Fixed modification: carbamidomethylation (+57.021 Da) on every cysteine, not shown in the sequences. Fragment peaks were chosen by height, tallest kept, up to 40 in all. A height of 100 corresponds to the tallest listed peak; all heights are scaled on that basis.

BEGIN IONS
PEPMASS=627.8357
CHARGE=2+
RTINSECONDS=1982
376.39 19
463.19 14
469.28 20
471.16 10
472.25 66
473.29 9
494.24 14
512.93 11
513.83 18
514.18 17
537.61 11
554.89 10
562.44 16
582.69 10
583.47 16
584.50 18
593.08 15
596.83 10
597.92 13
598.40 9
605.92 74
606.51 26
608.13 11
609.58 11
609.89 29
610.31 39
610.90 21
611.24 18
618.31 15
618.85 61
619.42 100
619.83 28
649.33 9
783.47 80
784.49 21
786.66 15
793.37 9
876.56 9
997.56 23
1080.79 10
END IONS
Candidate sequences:
* TRVDGKEFFR, 99%
Modified residues: none | Theoretical neutral mass: 1253.6517 Da | Mass error: +4.1 ppm | Matched intensity: 31% | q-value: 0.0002 | Observed mass: 1253.657 Da | Order not fixed by the main ion series: T1-R2, V3-D4, G5-K6, F8-R10
Peak labels:
469.28  y3
472.25  b4
473.29  b4 iso1
598.40  y4
618.85  parent-H2O^2
783.47  y6
784.49  y6 iso1
997.56  y8

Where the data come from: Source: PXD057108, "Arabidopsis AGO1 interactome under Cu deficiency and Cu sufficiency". The sample was sourced from Arabidopsis thaliana. The study searches for proteins interacting with ARGONAUTE 1 (AGO1) in Arabidopsis seedlings grown under copper deficiency or copper sufficiency. Twin-Strep-tagged AGO1 complexes from independent transgenic lines were affinity purified and identified by tandem MS, with a TST-GFP line as a control for nonspecific binding. Experimental condition: strain: Col-0; material: seedlings; time: 12 days growth; extract: Strep-Tactin affinity purification of TST-AGO1 complexes. Proteins were proteolysed with trypsin. The fragmentation method was CID, and the measurements were made on Orbitrap Fusion. Expect fragment mass errors of up to 0.5 m/z.